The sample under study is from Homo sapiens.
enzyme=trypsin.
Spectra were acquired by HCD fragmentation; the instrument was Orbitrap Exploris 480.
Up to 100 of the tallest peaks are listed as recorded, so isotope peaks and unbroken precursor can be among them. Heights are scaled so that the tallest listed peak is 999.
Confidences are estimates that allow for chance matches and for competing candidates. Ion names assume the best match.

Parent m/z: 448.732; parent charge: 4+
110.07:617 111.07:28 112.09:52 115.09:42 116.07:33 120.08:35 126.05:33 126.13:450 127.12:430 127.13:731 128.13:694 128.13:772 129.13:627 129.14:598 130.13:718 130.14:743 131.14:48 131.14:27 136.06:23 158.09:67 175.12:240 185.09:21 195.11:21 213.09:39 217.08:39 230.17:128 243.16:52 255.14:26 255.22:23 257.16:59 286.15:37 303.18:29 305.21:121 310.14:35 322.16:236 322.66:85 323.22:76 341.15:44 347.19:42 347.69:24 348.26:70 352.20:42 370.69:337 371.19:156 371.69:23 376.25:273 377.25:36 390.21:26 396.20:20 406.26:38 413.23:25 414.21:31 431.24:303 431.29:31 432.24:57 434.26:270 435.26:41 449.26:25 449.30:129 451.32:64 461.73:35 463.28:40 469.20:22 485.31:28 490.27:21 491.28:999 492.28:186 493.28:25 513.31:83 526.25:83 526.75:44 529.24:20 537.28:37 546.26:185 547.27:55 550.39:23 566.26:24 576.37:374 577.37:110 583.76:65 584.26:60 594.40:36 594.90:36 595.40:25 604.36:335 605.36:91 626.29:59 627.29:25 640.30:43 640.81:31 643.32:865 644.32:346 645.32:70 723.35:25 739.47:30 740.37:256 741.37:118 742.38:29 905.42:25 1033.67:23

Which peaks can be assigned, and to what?
175.12 y1; 390.21 y3; 537.28 y4; 347.19 y5++; 461.73 y8++; 526.25 y9++; 583.76 y10++; 640.30 y11++; 376.25 b1; 513.31 b2; 257.16 b2++; 158.09 y1-NH3; 396.20 y6-NH3++; 905.42 y8-NH3; 348.26 a1; 485.31 a2; 110.07 Imm-H; 112.09 Imm-R-NH3; 120.08 Imm-F; 305.21 intact tag; 126.13 tag reporter; 127.12 tag reporter; 127.13 tag reporter; 128.13 tag reporter; 128.13 tag reporter; 129.13 tag reporter; 129.14 tag reporter; 130.13 tag reporter; 130.14 tag reporter; 131.14 tag reporter; 131.14 tag reporter; 111.07 Imm-H 13C; 347.69 y5++ 13C; 377.25 b1 13C; 526.75 y9++ 13C; 584.26 y10++ 13C; 640.81 y11++ 13C

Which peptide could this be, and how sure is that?
[+304.2071]-AHLDEGGDRFTNR (prob. 0.99)
Likely co-fragmented peptide: [+304.2071]-EGIPPDQQR, charge 3, m/z 448.58; its peaks: 303.18 y2; 431.24 y3; 491.28 b2; 546.26 y4; 604.36 b3; 643.32 y5; 740.37 y6